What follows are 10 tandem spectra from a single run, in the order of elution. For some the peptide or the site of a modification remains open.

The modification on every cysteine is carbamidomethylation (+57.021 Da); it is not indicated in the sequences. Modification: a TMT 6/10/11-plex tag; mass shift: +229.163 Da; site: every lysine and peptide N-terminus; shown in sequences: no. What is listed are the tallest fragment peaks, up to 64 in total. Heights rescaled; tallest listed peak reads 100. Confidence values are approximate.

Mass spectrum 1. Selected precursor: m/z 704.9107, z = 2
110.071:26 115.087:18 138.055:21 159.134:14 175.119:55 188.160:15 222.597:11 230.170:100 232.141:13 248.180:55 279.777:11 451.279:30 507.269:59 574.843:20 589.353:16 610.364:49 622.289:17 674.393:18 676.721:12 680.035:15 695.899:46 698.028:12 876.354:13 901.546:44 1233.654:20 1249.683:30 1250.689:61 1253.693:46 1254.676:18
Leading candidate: KAQDFQGR isolated at M+1 - 98%
Marked peaks:
y1 175.119
intact tag 230.170
y2 232.141
b4(2+) 451.279
y4 507.269
y5 622.289
prec-17(2+) 695.899
b4 901.546

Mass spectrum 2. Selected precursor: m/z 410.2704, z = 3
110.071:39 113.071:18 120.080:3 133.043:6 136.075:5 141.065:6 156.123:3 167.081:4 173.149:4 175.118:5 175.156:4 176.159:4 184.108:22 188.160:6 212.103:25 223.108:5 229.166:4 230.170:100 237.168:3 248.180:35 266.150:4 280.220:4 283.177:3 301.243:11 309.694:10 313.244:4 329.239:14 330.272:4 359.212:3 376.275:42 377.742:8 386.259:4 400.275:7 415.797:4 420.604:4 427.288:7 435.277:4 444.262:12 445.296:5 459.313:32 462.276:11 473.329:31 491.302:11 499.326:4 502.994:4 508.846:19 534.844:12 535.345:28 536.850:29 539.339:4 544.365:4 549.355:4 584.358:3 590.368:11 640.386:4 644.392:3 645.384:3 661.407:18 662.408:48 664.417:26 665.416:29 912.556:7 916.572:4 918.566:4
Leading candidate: VGAARAPK isolated at M+1 - 50%
Marked peaks:
intact tag 230.170
y2(2+) 237.168
a1 301.243
b1 329.239
y1 376.275
y5-17(2+) 377.742
b2 386.259
y2 473.329
y3 544.365

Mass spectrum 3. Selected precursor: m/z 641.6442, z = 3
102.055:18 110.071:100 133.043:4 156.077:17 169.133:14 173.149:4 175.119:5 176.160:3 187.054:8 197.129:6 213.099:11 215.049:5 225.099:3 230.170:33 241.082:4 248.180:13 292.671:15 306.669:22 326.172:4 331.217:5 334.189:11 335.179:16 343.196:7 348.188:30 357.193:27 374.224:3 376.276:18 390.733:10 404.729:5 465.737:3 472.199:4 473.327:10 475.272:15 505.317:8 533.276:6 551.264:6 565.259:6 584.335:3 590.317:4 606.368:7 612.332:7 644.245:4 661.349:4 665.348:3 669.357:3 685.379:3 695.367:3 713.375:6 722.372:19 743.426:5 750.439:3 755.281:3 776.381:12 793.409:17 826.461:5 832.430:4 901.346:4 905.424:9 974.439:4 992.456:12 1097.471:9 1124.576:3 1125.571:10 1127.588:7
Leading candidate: SGTHTLPVEQGDMQGH - 98%
Marked peaks:
imm. E 102.055
imm. H 110.071
y1 156.077
internal PV-28 169.133
internal PV 197.129
y2 213.099
intact tag 230.170
b4(2+) 306.669
internal PVE 326.172
b5-18(2+) 348.188
b5(2+) 357.193
b2 374.224
b6-18(2+) 404.729
y4 472.199
b3 475.272
a4 584.335
b4 612.332
y6 644.245
a5 685.379
b5-18 695.367
b5 713.375
y7-17 755.281
b6 826.461
y8 901.346
y10 1097.471
Probable second peptide in the scan: TCVADESHAGCEK, charge 3, m/z 641.31; its peaks: y1 376.276, y2 505.317, b3 590.317, y3 665.348, y4 722.372, b5 776.381, y5 793.409, b6 905.424, b7 992.456

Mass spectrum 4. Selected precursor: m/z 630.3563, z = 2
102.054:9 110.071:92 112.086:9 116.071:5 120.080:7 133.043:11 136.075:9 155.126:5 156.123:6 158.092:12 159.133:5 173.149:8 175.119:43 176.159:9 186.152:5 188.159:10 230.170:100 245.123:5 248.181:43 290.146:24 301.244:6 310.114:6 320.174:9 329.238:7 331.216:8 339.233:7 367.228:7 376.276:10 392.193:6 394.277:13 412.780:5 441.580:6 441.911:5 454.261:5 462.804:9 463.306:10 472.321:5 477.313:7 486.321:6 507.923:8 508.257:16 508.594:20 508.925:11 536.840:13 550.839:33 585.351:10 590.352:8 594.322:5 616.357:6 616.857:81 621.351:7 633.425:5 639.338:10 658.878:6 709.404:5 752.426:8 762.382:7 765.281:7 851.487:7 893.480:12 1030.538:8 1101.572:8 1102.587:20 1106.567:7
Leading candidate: HSANLVFSR - 99%
Marked peaks:
imm. H 110.071
imm. R-17 112.086
imm. F 120.080
y1-17 158.092
y1 175.119
intact tag 230.170
y2-17 245.123
b4(2+) 320.174
a1 339.233
b1 367.228
y3-17 392.193
b2 454.261
prec-18(2+) 621.351
b4 639.338
b5 752.426
b6 851.487
y8 893.480

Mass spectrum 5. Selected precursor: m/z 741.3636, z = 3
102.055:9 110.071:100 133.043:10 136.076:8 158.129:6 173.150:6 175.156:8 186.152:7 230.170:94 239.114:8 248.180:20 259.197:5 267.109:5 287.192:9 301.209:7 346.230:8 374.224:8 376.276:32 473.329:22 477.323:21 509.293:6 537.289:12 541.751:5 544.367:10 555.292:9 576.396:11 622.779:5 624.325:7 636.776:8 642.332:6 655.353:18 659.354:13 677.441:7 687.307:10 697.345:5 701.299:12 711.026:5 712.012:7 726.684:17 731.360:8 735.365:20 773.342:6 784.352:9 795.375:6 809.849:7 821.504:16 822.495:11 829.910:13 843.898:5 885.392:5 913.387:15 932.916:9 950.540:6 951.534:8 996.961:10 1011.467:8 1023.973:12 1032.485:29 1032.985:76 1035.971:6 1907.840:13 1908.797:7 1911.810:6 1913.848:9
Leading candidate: unidentified

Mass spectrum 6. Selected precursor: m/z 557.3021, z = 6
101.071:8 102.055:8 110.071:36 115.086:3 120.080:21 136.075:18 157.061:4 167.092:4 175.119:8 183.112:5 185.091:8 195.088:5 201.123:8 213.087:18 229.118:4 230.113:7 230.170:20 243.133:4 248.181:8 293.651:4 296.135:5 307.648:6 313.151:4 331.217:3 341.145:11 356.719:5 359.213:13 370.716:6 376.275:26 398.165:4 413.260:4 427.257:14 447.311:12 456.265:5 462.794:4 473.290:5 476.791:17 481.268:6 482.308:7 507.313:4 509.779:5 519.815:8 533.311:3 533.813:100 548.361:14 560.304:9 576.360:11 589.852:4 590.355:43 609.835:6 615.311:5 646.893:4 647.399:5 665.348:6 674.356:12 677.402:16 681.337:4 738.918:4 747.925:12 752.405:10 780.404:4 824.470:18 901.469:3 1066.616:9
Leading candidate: RPQELVNLLSDPDQGVEVTGHFETAK isolated at M+1 - 90%; alternatively RPQELVNLLSDPDQ[Deamidated]GVEVTGHFETAK - 5%
The extra dalton could be deamidation or an isotope peak.
Marked peaks under the best match:
imm. Q 101.071
imm. E 102.055
imm. H 110.071
imm. F 120.080
internal GH-28 167.092
internal LS-18 183.112
internal DP-28 185.091
internal GH 195.088
internal LS 201.123
internal DP 213.087
internal VE 229.118
intact tag 230.170
internal EL 243.133
internal TGH 296.135
internal PDQ 341.145
b4(2+) 370.716
y1 376.275
internal PDQG 398.165
b5(2+) 427.257
y2 447.311
b6(2+) 476.791
y6(2+) 481.268
y7(2+) 509.779
b7(2+) 533.813
y3 548.361
y8(2+) 560.304
b8(2+) 590.355
y9(2+) 609.835
y15(3+) 615.311
b9(2+) 646.893
b9(2+) 13C 647.399
y10-18(2+) 665.348
y10(2+) 674.356
y4 677.402
b11-18(2+) 738.918
b11(2+) 747.925
y12(2+) 752.405
y5 824.470
b7 1066.616

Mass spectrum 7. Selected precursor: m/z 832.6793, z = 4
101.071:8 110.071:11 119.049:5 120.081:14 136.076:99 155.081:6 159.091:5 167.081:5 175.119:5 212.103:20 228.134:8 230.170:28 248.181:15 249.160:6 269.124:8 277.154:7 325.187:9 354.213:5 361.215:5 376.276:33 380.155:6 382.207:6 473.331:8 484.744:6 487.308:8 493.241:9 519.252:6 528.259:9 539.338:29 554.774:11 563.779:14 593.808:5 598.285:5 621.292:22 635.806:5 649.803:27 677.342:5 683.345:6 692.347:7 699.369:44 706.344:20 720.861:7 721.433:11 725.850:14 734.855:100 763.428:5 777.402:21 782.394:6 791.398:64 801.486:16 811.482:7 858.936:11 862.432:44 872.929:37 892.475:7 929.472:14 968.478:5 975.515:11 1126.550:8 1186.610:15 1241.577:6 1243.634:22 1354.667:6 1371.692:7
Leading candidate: SLGPHSCSAN[Deamidated]GLGLYLVQGPNLYCYK - 99%
Marked peaks:
imm. Q 101.071
imm. H 110.071
imm. Y 136.076
internal GP 155.081
internal PN 212.103
internal VQ 228.134
intact tag 230.170
internal LY-28 249.160
internal GPN 269.124
internal LY 277.154
internal PNL 325.187
b5(2+) 361.215
y1 376.276
internal VQGP 382.207
b7(2+) 484.744
b3 487.308
b8-18(2+) 519.252
b8(2+) 528.259
y2 539.338
b9-18(2+) 554.774
b9(2+) 563.779
y7(2+) 593.808
b10(2+) 621.292
b11(2+) 649.803
y3 699.369
b12(2+) 706.344
b13-18(2+) 725.850
b13(2+) 734.855
b14-18(2+) 782.394
b14(2+) 791.398
y4 862.432
b15(2+) 872.929
b16(2+) 929.472
b7 968.478
y5 975.515
b9 1126.550
y7 1186.610
b10 1241.577
y8 1243.634
y9-17 1354.667
y9 1371.692

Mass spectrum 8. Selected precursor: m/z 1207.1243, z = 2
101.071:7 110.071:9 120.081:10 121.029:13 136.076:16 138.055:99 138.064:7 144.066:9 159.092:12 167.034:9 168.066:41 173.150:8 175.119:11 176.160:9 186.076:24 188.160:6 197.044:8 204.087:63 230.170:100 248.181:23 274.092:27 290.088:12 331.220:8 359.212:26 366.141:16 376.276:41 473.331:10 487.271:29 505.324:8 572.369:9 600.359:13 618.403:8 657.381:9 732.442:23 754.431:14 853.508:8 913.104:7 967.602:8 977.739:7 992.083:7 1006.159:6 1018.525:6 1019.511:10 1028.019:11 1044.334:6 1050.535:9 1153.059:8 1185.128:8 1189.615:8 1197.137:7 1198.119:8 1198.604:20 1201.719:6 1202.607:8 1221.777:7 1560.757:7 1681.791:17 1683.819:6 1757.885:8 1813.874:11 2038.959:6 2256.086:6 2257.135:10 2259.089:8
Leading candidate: EQLGPVTQEFWDNLEK with a sodium ion in place of a proton (+21.982 Da) (unlocalised) - 90%
Marked peaks:
imm. Q 101.071
imm. F 120.081
imm. W 159.092
intact tag 230.170
a1 331.220
b1 359.212
y1 376.276
b2 487.271
y2 505.324
a3 572.369
b3 600.359
y3 618.403
b4 657.381
y4 732.442
b5 754.431
b6 853.508
y15-17(2+) 1019.511
y15(2+) 1028.019
prec-18(2+) 1198.119
prec-17(2+) 1198.604
y7 1202.607
y10 1560.757
b12 1681.791
y13 1813.874

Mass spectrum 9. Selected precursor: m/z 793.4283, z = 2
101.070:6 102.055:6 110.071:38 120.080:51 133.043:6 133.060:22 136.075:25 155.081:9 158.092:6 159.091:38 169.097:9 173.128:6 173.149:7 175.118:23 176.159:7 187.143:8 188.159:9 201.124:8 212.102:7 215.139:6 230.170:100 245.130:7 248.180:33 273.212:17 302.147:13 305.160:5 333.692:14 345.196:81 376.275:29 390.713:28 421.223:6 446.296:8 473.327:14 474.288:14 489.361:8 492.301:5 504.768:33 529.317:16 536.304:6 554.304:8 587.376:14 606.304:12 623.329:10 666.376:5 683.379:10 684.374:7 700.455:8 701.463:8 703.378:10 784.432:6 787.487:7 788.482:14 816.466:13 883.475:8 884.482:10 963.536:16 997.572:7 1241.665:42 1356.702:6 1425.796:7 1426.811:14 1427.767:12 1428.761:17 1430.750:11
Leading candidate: N[Deamidated]SLTGLFPGFFR - 50%
Marked peaks:
imm. F 120.080
y1-17 158.092
y1 175.118
intact tag 230.170
internal FPG 302.147
y2-17 305.160
b1 345.196
y5-17 606.304
y5 623.329
b5 703.378
prec-18(2+) 784.432
b6 816.466
y7 883.475
b7 963.536
y11 1241.665

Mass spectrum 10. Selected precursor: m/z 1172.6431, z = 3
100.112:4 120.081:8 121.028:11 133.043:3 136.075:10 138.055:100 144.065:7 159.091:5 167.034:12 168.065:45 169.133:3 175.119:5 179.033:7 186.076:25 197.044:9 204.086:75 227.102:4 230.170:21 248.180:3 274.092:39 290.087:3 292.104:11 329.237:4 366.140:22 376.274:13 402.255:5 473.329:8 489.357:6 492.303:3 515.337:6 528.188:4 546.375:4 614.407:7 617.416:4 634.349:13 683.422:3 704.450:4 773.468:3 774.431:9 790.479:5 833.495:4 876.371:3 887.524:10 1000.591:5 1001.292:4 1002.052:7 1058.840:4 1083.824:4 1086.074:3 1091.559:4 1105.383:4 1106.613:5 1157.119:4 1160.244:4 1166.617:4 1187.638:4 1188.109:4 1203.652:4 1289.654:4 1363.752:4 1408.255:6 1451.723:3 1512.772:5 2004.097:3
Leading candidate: ATLVCLISDFYPGSVTVVWKADGSTITR isolated at M+1 - 90%
Marked peaks:
imm. F 120.081
imm. C(cam) 133.043
imm. Y 136.075
imm. W 159.091
y1 175.119
intact tag 230.170
b2 402.255
b3 515.337
b4 614.407
y6 634.349
b5 774.431
b6 887.524
b7 1000.591
y17(2+) 1002.052
y19(2+) 1157.119
prec-17(3+) 1166.617
y10 1363.752
b11 1512.772

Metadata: The biological source of the sample is Bos taurus. The study asked whether the serum proteome of dairy cows reveals biomarkers of retained placenta. Serum collected 12-24 h after calving from 9 cows with retained placenta and 6 with physiologic puerperium was compared by TMT-labelled LC-MS/MS, with each run holding five samples plus a pooled internal standard. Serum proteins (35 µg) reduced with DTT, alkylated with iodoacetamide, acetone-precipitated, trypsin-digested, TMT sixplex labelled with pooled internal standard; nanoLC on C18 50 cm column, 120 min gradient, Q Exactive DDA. Sample conditions: material: serum; time: 12-24 h after calving; mixed groups: retained placenta and physiologic puerperium samples plus pooled internal standard. The digest was prepared with trypsin. The spectra were recorded on Q Exactive.